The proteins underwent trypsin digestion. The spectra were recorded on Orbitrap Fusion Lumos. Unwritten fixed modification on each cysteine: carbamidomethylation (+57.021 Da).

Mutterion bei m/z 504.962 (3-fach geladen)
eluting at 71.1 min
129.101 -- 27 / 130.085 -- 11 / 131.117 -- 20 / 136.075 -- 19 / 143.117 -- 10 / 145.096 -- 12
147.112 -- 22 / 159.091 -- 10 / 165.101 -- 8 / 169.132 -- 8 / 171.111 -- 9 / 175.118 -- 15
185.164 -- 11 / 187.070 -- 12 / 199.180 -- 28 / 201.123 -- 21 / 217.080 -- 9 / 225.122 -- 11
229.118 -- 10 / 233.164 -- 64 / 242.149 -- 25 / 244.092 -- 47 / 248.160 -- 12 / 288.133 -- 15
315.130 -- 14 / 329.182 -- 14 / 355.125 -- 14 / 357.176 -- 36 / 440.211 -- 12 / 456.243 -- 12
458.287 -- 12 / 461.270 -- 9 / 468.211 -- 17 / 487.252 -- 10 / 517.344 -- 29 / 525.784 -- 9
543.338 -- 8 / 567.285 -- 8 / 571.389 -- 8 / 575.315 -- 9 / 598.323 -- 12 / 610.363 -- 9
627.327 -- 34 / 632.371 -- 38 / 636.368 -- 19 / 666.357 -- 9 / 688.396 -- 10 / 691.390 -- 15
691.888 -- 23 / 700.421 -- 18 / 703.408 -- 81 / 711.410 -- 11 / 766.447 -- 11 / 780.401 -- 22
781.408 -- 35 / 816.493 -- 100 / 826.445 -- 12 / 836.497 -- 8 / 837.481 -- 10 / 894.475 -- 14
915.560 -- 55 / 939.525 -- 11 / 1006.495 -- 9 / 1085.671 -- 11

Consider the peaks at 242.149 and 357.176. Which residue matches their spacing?
It works out to 115.027, which fits aspartate (D) (residue mass 115.027).

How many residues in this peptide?
14 amino acid residues.

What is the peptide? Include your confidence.
1) IQDAGLVLADTLRK	99%

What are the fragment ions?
[(129.101, "y1-H2O"), (130.085, "y1-NH3"), (143.117, "int. GL-CO"), (147.112, "y1"), (171.111, "int. GL"), (187.070, "int. DA"), (217.080, "int. DT"), (225.122, "b2-NH3"), (242.149, "b2"), (244.092, "int. QD"), (315.130, "int. QDA"), (329.182, "a3"), (357.176, "b3"), (458.287, "y8++"), (468.211, "b5-NH3"), (517.344, "y4"), (543.338, "y10++"), (598.323, "b6"), (632.371, "y5"), (636.368, "y12++"), (691.390, "y13-H2O++"), (691.888, "y13-NH3++"), (703.408, "y6"), (816.493, "y7"), (915.560, "y8"), (1085.671, "y10")]
Looks chimeric with: FIADQLDHLNVTK (3+), giving y2 248.160, y4 461.270, y6 711.410, y7 826.445, y8 939.525